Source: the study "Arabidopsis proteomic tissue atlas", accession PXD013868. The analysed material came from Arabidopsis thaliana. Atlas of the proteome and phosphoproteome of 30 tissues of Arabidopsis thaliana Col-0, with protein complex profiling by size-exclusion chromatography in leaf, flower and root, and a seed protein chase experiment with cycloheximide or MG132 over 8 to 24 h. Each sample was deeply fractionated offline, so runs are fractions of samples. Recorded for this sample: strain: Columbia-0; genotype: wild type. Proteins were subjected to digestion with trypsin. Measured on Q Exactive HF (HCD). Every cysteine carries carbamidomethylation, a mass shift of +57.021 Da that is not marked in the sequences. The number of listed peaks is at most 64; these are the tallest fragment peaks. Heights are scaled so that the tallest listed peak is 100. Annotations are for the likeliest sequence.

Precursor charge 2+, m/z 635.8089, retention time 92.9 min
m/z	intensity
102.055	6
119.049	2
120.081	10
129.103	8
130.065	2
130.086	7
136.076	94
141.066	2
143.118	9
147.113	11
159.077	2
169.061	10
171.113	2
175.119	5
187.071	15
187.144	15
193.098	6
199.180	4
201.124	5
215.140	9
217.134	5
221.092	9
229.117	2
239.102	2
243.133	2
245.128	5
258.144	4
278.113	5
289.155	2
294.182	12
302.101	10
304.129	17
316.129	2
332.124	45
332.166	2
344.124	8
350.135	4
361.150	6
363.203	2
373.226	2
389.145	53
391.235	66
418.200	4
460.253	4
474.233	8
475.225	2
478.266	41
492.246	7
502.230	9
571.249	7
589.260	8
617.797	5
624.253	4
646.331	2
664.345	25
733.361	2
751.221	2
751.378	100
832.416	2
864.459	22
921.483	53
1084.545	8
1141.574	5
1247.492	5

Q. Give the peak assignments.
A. a1 102.055, immonium F 120.081, y1-H2O 129.103, y1-NH3 130.086, immonium Y 136.076, internal GL-CO 143.118, y1 147.113, a2 159.077, b2-H2O 169.061, internal GL 171.113, b2 187.071, internal GY-CO 193.098, internal LS 201.124, internal PF-CO 217.134, internal GY 221.092, internal PF 245.128, internal GLS 258.144, internal GYG 278.113, y2 294.182, b3-H2O 332.124, b3 350.135, internal SWS 361.150, y3-H2O 373.226, b4-H2O 389.145, y3 391.235, y4-H2O 460.253, internal LSWS 474.233, y4 478.266, b5-H2O 502.230, b6-H2O 589.260, y5-H2O 646.331, y5 664.345, y6-H2O 733.361, y6 751.378, y7 864.459, y8 921.483, y9 1084.545, y10 1141.574

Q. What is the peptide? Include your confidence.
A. EGYGLSWSPFK (almost certain)

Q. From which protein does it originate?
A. WD-40 repeat-containing protein MSI2 (MSI2, O22468), residues 170 to 180; it is shared, with other genes numbering 4.

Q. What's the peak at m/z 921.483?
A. For m/z 921.483, the assignment is y8: the last 8 residues (GLSWSPFK), charge 1+.

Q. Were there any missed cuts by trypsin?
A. Missed cleavages: none.